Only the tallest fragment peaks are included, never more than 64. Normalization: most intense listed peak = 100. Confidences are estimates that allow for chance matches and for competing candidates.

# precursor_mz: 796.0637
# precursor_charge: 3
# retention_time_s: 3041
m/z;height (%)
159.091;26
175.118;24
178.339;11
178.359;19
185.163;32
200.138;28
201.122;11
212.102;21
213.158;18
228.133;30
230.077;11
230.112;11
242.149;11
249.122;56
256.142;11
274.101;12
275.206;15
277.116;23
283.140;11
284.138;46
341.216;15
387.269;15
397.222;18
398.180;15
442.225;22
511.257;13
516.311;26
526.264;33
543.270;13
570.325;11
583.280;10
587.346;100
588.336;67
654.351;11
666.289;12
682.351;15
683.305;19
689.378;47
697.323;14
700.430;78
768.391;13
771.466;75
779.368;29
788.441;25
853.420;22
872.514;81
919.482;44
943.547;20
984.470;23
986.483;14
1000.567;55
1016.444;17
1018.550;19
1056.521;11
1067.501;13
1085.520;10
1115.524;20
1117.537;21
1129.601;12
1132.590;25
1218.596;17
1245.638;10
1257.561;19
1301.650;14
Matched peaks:
ion	m/z
y1	175.12
a2	185.16
int(GAT-H2O)	212.10
b2	213.16
int(GAT)	230.11
int(LQ)	242.15
int(TGD)	274.10
b3	341.22
y3	387.27
y4	516.31
y5-NH3	570.33
y5	587.35
y6	700.43
y7	771.47
b7	853.42
y8	872.51
y9	943.55
b8	984.47
y10	1000.57
b9-H2O	1067.50
b9	1085.52
y11	1129.60
b11	1257.56
y13	1301.65
Best match: VLQFHNNMTGDEGATAIAEIVR [99%]
Mods: none; Elemental formula: C102H164N30O34S; Precursor mass error: -2.3 ppm; Explained intensity: 45%; Cleavages seen: 15 of 21; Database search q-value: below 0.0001; Order taken from the database: V1-L2, F4-N7, G10-D11, I20-V21
Likely interfering peptide: FEDNFDATSNLNVMVTPTDKK, 3+, precursor 796.05. Ions: y2 275.21, b2 277.12, y6 689.38, y7 788.44, y8 919.48, y9 1018.55, y10 1132.59

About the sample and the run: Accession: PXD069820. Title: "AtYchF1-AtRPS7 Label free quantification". The sample was taken from Arabidopsis thaliana. Label-free proteomics of Arabidopsis seedlings overexpressing AtYchF1 or AtRPS7 in their respective knockdown mutant backgrounds. Lines expressing interaction-deficient mutant forms are included to assess the functional significance of the YchF1–RPS7 interaction, with Columbia wild type as a control. Experimental condition: material: whole seedlings; time: 11 days old. The proteins underwent trypsin digestion. Tandem mass spectra were obtained on Orbitrap Fusion Lumos by means of HCD fragmentation.